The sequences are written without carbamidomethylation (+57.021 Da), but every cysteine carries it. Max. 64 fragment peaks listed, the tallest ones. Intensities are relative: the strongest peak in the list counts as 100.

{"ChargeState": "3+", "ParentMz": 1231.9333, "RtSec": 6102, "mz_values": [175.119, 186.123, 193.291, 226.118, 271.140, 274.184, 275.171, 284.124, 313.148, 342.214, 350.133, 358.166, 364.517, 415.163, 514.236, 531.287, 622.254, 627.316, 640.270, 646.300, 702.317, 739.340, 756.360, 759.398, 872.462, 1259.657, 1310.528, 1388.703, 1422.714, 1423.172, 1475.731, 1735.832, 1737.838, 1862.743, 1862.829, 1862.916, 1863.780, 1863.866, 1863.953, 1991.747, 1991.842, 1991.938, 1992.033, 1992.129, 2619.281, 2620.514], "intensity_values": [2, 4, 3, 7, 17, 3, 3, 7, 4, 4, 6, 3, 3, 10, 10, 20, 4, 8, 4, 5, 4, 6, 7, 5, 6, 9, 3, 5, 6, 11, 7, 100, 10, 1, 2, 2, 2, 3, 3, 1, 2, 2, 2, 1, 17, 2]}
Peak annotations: y1 (175.119) | y2 (274.184) | y4 (531.287) | y6 (759.398) | y11 (1259.657) | y12 (1388.703) | y13 (1475.731) | y15 (1735.832) | y16 (1863.953) | y23 (2619.281) | y25^2+ (1422.714) | b3 (271.140) | internal PQ (226.118) | internal PGE (284.124) | internal SFD (350.133) | internal PGEM (415.163) | internal PGEMV (514.236) | internal PGEMVL (627.316) | internal PQPGEM (640.270)
Call: VGNVSFDMPQPGEMVLEKPYSESTAQLIDQEVR
Conf.: 90%
Modifications: none
Formula: C160H253N41O55S2
Share of listed intensity explained: 71%
Bond coverage: 12 of 32
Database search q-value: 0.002
Source protein: AAA+ ATPase domain-containing protein (g.14265, A0A1B6FTN4)
Residues: 376-408
Measured neutral mass: 3692.778 Da

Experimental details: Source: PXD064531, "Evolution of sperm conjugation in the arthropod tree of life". Recorded for this sample: organism: Cuerna striata; material: spermatostyles (pooled from several males); extract: SDS-PAGE gel slice, in-gel tryptic digest; fraction: gel slice 3. The protease used was trypsin. The mass spectrometer used for acquisition was Orbitrap Fusion Lumos.